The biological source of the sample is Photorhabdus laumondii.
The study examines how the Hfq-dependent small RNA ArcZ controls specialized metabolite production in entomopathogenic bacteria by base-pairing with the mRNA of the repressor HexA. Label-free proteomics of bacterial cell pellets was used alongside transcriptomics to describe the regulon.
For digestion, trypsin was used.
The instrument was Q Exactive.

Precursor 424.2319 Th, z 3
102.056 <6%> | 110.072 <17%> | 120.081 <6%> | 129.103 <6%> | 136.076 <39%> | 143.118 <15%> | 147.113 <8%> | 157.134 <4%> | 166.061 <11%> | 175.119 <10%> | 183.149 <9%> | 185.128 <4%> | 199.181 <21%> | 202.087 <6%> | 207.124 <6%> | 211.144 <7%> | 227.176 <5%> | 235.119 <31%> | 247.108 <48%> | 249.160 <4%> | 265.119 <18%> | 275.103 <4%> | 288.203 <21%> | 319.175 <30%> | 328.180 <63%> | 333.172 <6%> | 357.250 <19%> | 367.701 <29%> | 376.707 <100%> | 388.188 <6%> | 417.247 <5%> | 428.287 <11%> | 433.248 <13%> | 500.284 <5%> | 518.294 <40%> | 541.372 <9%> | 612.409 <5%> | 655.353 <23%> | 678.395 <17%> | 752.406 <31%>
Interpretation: EYLLPHTEIR (prob. 99%)
Calculated mass: 1269.6717 Da | Cleavages seen: 7 of 9 | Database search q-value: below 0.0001 | Protein match: Cobalt-factor II C(20)-methyltransferase (GPY51_10625, A0A6L9JRH0) | Residues: 51-60 | Species: Photorhabdus laumondii | Neutral mass: 1269.674 Da | Order not shown by the fragments: E1-L3
Fragment matches: 175.119 [y1] | 288.203 [y2] | 417.247 [y3] | 518.294 [y4] | 655.353 [y5] | 328.180 [y5(2+)] | 752.406 [y6] | 376.707 [y6(2+)] | 433.248 [y7(2+)] | 500.284 [y4-H2O] | 319.175 [y5-H2O(2+)] | 367.701 [y6-H2O(2+)] | 275.103 [b2-H2O] | 388.188 [b3-H2O] | 102.056 [a1] | 265.119 [a2] | 183.149 [int(LP-CO)] | 199.181 [int(LL-CO)] | 207.124 [int(PH-CO)] | 211.144 [int(LP)] | 227.176 [int(LL)] | 235.119 [int(PH)] | 110.072 [imm H] | 136.076 [imm Y]